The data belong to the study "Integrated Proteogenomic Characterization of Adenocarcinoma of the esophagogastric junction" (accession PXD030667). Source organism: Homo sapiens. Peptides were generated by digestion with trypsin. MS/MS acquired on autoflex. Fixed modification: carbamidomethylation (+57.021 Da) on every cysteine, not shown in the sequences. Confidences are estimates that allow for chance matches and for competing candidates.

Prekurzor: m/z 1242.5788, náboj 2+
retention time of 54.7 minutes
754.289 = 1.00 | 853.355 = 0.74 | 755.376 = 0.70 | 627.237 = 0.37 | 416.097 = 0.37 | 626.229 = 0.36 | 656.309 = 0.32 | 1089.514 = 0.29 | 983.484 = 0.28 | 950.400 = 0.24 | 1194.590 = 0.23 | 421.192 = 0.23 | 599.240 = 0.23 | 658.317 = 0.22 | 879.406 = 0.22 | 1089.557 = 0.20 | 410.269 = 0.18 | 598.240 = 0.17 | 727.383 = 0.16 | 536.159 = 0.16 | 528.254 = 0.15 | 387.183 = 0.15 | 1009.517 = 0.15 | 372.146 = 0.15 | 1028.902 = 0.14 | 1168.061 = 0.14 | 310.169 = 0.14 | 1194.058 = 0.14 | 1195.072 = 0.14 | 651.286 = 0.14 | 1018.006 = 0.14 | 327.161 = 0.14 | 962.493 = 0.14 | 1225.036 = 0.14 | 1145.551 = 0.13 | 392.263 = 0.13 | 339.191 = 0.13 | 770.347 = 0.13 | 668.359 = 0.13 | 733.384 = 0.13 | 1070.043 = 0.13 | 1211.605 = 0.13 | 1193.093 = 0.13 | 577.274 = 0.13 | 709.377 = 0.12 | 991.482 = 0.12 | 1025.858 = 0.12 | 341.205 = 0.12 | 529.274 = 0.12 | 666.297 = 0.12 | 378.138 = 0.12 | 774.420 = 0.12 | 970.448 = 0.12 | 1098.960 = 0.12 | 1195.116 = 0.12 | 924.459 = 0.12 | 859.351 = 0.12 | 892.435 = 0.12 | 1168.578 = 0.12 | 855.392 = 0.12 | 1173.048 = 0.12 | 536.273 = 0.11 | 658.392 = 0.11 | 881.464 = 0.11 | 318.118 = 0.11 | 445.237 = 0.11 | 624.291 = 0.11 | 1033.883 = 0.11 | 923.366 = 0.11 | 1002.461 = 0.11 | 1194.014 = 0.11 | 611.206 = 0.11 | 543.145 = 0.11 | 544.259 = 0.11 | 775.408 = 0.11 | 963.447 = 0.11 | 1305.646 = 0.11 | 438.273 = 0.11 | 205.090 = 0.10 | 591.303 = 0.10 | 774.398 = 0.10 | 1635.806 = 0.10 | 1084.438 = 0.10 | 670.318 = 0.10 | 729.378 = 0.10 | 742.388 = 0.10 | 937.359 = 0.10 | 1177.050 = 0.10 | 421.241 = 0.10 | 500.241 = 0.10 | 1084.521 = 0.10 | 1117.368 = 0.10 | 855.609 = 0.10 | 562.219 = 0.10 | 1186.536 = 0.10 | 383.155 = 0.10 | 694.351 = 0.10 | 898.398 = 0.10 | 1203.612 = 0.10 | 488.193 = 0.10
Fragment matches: 421.192 y3+, 879.406 y8+, 1089.557 y10+, 416.097 b3+, 626.229 b5+, 754.289 b6+, 853.355 b7+, 950.400 b8+, 318.118 b3-H3PO4+, 528.254 b5-H3PO4+, 656.309 b6-H3PO4+, 755.376 b7-H3PO4+, 983.484 b9-H3PO4+, 1635.806 b17-H3PO4+, 598.240 a5+, 438.273 int(PIQV)
Assignment: (pyro)-QHS(ph)PIQVPMVAGSPLGATQTCNK
Chance of being right: 0.90
Close rivals: none close
Formula: C102H167N30O36PS2; Share of listed intensity explained: 33%; Backbone bonds with an ion: 8 of 22; From protein: Protein BANP (BANP, Q8N9N5); Protein's organism: Homo sapiens; Observed mass: 2483.143 Da; Order not fixed by the main ion series: Q1-S3, P4-I5, M9-S13, P14-L15, G16-T20, C21-K23